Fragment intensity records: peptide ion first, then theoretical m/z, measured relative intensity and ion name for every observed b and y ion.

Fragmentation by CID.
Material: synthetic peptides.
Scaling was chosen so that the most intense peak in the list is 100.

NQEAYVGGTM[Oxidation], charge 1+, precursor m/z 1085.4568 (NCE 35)
372.151 2 b3
381.144 6 y4
443.188 7 b4
480.212 31 y5
606.252 20 b5
643.276 37 y6
705.320 100 b6
714.313 16 y7
762.342 16 b7
819.363 12 b8
843.355 17 y8
920.411 48 b9
971.414 6 y9

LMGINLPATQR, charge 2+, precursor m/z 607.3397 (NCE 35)
245.132 8 b2
302.153 11 b3
303.178 3 y2
400.225 2 y7^2
404.225 3 y3
415.237 11 b4
456.767 1 y8^2
475.262 2 y4
485.277 6 y9^2
529.280 10 b5
550.798 8 y10^2
572.315 100 y5
642.364 26 b6
685.399 20 y6
799.442 64 y7
810.454 2 b8
911.502 1 b9
912.526 6 y8
969.548 36 y9
1039.560 2 b10

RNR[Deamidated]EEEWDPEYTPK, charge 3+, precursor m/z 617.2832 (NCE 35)
244.166 30 y2
254.642 2 y4^2
271.151 4 b2
319.163 2 y5^2
343.664 4 b5^2
345.213 15 y3
367.690 84 y6^2
408.186 13 b6^2
425.203 18 y7^2
428.236 14 b3
501.225 51 b7^2
508.277 7 y4
518.243 37 y8^2
557.279 23 b4
558.739 92 b8^2
582.764 42 y9^2
607.265 7 b9^2
637.319 7 y5
647.285 5 y10^2
671.787 7 b10^2
686.322 14 b5
711.807 4 y11^2
734.372 100 y6
753.318 31 b11^2
790.349 7 y12^2
803.842 21 b12^2
815.364 50 b6
847.371 2 y13^2
849.399 45 y7
852.368 4 b13^2
1001.444 10 b7
1035.478 13 y8
1116.470 24 b8
1164.521 3 y9

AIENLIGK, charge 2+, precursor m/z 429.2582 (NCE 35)
147.113 4 y1
185.128 29 b2
204.134 14 y2
314.171 5 b3
317.218 5 y3
337.198 1 y6^2
393.740 6 y7^2
541.298 5 b5
544.345 13 y5
654.382 11 b6
673.388 100 y6
711.404 3 b7

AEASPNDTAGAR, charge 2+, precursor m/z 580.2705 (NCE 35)
175.119 2 y1
201.087 18 b2
272.124 9 b3
295.648 1 y6^2
303.178 6 y3
359.156 25 b4
374.215 4 y4
401.196 39 y8^2
444.712 19 y9^2
475.262 6 y5
480.231 29 y10^2
544.752 2 y11^2
570.252 5 b6
590.289 3 y6
685.279 3 b7
704.332 4 y7
786.326 2 b8
801.385 100 y8
857.364 3 b9
888.417 28 y9
959.454 32 y10
985.422 3 b11